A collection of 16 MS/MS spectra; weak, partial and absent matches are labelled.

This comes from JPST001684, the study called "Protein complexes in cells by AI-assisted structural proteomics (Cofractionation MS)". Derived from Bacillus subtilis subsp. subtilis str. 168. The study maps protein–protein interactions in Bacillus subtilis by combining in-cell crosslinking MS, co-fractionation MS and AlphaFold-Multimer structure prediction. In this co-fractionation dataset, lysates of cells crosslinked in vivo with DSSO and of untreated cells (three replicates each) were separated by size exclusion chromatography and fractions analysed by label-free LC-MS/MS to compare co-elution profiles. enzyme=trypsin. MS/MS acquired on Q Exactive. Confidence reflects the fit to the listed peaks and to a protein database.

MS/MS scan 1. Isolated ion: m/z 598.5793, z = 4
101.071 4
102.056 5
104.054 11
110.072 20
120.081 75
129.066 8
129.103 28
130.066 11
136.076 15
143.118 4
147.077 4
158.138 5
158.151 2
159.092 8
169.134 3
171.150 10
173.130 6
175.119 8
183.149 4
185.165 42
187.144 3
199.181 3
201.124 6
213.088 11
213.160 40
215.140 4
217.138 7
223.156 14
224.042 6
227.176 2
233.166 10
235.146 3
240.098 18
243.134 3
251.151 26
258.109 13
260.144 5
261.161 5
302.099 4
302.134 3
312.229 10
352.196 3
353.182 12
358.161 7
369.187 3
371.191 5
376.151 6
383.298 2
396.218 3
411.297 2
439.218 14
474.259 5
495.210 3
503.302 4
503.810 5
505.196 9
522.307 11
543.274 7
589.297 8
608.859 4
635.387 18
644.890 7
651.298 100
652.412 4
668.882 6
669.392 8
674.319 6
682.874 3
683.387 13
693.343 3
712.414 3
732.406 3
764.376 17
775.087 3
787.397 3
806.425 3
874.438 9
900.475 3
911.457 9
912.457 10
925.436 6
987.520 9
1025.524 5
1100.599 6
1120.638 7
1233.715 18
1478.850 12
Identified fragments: none made
Best hit: unidentified

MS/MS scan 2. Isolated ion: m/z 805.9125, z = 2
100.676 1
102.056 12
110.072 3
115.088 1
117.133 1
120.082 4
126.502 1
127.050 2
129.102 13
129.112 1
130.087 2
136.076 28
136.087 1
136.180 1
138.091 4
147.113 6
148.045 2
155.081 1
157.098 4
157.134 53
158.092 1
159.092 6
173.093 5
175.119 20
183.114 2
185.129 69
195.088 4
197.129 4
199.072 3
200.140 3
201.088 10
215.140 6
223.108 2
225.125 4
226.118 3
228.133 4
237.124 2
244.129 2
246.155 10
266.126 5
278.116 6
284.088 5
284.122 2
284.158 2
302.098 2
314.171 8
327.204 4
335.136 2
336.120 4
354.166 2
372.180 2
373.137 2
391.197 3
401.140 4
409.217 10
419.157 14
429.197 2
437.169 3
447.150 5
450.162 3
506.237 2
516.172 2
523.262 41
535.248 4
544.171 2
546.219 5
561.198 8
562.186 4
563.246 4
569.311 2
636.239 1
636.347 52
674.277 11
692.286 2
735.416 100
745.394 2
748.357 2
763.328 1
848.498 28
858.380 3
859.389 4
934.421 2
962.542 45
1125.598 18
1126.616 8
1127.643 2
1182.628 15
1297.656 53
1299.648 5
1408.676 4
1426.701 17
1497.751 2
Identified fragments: none made
Best hit: not identified

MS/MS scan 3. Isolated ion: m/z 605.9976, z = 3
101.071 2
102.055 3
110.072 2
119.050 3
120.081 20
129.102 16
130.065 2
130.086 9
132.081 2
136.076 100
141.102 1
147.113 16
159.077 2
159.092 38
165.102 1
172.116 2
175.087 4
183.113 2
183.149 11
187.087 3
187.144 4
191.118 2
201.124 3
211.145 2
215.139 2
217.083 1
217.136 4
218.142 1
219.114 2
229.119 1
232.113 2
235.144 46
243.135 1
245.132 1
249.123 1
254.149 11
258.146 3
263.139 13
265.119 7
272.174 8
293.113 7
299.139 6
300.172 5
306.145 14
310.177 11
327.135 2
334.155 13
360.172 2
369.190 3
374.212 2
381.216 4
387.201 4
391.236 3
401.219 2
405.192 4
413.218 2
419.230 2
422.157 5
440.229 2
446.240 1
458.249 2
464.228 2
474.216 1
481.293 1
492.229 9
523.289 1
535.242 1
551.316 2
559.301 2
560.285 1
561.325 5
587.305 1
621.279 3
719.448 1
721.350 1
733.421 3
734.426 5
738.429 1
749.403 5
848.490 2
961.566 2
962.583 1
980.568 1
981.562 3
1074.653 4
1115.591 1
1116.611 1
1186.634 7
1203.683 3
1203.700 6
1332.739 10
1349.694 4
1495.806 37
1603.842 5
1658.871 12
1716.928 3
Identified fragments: none made
Best hit: no reliable match

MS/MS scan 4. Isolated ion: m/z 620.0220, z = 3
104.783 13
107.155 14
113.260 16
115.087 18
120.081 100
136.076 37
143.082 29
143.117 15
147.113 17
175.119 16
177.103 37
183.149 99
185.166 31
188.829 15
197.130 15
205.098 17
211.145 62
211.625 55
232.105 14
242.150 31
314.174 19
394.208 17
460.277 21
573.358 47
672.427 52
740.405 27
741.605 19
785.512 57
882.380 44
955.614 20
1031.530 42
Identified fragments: none made
Best hit: no confident match

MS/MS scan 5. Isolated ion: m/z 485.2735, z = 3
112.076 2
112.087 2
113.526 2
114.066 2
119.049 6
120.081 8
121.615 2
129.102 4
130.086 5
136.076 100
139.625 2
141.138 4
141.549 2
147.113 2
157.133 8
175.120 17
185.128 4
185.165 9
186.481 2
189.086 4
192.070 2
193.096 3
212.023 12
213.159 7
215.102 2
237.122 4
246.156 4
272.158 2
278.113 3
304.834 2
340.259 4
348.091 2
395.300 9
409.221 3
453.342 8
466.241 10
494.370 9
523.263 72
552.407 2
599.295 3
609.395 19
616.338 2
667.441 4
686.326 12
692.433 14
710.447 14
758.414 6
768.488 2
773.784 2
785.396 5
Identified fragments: none made
Best hit: no reliable match

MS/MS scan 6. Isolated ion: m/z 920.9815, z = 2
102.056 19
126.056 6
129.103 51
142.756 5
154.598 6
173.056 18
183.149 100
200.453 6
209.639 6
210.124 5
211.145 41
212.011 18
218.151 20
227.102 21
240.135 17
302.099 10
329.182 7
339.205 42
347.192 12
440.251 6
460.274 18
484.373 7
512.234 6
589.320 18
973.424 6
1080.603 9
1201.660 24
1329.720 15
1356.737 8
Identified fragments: y2 at 218.15; y3 at 347.19; y4 at 460.27; y5 at 589.32; y11 at 1201.66; y12 at 1329.72; y3-H2O at 329.18; PIQ internal at 339.21; PIQT internal at 440.25; imm(E) at 102.06
Best hit: NGEPIQTGDLLLEIEKA at M+1
Confidence: highly likely, 85%
Elemental formula: C80H134N20O29 | Explained intensity: 34% | Bonds covered: 6 of 16

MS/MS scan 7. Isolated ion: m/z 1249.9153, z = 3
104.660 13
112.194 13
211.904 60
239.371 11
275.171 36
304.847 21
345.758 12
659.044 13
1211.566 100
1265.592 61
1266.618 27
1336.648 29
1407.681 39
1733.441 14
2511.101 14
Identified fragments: b20²⁺ at 1211.57
Best hit: EFDVLNGEYQGIWKYEKGQHC[+71.0371]EVEVYDGVDK
Confidence: less likely, 25%

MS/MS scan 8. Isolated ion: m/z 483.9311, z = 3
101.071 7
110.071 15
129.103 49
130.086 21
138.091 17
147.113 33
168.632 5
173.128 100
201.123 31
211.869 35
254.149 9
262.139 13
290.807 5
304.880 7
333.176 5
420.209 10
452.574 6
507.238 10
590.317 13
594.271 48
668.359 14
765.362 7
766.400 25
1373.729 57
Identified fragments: none made
Best hit: no reliable match

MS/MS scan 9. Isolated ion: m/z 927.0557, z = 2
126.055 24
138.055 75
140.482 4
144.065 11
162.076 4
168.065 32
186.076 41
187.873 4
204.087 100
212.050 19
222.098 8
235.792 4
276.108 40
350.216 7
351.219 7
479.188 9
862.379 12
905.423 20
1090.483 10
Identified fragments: none made
Best hit: no confident match

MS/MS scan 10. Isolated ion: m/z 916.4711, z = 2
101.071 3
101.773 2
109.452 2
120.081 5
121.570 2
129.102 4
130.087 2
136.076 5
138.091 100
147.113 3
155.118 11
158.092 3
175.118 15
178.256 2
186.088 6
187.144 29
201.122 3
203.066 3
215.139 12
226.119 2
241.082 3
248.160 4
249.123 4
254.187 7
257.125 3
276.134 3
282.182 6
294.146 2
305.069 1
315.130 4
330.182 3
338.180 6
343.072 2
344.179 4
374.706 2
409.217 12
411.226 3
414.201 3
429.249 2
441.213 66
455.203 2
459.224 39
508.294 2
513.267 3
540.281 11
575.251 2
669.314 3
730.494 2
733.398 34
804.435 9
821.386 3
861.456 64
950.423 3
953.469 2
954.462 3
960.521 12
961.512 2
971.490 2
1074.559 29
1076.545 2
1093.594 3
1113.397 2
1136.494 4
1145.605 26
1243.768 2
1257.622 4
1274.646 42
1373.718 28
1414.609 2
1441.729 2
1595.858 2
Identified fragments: none made
Best hit: unassigned

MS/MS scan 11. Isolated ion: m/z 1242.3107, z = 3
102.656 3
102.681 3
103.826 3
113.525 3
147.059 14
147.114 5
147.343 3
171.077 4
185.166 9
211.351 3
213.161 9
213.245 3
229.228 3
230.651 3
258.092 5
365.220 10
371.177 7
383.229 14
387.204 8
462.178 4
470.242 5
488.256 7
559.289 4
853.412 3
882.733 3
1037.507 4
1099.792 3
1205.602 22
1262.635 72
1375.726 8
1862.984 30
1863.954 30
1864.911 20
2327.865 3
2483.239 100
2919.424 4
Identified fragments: none made
Best hit: no peptide assigned

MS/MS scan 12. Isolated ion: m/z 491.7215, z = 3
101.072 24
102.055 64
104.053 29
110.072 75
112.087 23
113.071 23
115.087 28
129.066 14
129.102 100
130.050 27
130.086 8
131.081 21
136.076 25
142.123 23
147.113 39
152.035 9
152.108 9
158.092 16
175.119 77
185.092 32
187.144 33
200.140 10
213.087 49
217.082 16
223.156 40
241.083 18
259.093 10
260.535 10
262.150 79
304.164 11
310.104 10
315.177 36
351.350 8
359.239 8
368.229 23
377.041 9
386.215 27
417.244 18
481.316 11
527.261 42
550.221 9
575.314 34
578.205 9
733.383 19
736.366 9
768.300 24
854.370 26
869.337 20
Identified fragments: none made
Best hit: not identified

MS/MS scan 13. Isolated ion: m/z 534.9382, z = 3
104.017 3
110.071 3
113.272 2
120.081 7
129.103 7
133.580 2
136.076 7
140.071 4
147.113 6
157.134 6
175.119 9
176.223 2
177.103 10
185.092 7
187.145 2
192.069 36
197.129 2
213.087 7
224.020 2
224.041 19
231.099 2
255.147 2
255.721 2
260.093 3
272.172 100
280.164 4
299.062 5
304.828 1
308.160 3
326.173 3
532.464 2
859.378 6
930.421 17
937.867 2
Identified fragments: none made
Best hit: no reliable match

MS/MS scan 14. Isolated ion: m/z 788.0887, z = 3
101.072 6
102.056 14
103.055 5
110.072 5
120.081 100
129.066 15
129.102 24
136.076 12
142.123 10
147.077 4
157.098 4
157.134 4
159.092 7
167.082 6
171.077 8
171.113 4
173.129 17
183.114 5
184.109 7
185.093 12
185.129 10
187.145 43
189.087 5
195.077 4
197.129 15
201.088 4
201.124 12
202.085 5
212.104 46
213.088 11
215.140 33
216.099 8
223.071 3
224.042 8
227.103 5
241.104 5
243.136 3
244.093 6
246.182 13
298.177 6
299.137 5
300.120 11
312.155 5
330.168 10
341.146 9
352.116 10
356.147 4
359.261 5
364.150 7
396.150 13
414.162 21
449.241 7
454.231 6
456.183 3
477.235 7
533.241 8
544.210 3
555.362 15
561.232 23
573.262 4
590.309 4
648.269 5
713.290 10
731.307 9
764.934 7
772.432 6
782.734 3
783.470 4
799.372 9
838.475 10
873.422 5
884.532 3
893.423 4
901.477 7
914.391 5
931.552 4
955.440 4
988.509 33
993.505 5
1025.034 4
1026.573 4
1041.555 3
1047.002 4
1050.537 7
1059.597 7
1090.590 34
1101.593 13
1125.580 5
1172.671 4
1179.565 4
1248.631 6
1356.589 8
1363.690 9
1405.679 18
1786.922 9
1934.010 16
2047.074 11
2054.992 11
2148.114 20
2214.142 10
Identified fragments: y2 at 246.18; y3 at 359.26; y8 at 931.55; y9 at 1059.60; y10 at 1172.67; y13²⁺ at 764.93; y14²⁺ at 838.48; y17 at 2047.07; y18 at 2148.11; b2 at 215.14; y1-H2O at 129.10; b2-H2O at 197.13; b3-H2O at 298.18; b17-H2O²⁺ at 993.51; b18-NH3²⁺ at 1050.54; a2 at 187.15; imm(Q) at 101.07; imm(E) at 102.06; imm(F) at 120.08
Best hit: ITTNEQFNELIQSDKEIIVK
Confidence: highly likely, 90%
Elemental formula: C104H172N26O36 | Explained intensity: 32% | Bonds covered: 9 of 19 | Source protein: Thioredoxin-like protein YdbP (ydbP, P96611)

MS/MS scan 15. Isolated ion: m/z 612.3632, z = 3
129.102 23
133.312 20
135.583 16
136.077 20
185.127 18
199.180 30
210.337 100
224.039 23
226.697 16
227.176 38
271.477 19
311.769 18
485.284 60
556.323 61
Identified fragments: b2 at 185.13; y1-H2O at 129.10
Best hit: LAGEPVDILVNQRIVAK
Confidence: about even, 50%

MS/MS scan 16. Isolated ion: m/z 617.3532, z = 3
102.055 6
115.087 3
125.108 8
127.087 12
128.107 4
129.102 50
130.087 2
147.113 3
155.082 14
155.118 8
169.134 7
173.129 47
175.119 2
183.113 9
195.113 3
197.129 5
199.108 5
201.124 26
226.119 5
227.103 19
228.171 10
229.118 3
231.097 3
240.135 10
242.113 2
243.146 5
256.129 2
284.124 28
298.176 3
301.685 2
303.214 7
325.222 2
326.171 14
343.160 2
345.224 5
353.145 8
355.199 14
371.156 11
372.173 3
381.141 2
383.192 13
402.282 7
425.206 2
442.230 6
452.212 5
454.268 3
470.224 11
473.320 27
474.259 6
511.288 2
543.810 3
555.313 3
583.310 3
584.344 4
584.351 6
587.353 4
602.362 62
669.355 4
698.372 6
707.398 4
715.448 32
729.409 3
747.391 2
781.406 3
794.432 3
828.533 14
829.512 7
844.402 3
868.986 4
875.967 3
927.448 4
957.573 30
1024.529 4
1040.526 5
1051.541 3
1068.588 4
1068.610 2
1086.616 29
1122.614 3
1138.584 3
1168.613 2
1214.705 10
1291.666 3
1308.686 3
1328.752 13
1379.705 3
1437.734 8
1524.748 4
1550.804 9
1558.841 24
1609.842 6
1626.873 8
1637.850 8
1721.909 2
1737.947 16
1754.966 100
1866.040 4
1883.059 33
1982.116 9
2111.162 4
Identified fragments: none made
Best hit: none found